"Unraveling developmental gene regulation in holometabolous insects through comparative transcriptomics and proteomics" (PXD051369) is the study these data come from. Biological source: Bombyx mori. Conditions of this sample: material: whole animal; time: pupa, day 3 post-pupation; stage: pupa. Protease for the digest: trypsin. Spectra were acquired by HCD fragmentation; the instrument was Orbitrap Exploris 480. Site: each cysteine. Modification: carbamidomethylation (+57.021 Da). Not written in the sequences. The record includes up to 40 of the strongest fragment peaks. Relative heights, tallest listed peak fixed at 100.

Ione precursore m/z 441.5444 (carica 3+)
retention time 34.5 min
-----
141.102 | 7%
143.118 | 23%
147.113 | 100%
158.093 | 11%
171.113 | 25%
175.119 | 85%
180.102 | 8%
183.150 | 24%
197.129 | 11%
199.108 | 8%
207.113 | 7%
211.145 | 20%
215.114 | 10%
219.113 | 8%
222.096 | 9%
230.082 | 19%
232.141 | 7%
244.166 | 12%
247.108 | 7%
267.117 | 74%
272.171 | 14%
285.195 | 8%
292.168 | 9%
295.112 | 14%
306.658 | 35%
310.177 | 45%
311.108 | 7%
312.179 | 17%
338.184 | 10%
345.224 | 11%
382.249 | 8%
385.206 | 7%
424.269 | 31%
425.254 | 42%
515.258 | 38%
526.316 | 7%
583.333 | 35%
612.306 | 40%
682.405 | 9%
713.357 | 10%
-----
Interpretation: YM(ox)NSEVGTLHR, probability 0.99
Modifications: oxidation on M2
Chemical formula: C55H87N17O19S
Precursor mass error: +2.2 ppm
Bonds covered: 7 of 10
Measured neutral mass: 1321.611 Da
Assigned peaks:
158.093	y1-NH3
175.119	y1
247.108	b2-CH4SO
292.168	y5^2
311.108	b2
312.179	y2
425.254	y3
526.316	y4
583.333	y5
682.405	y6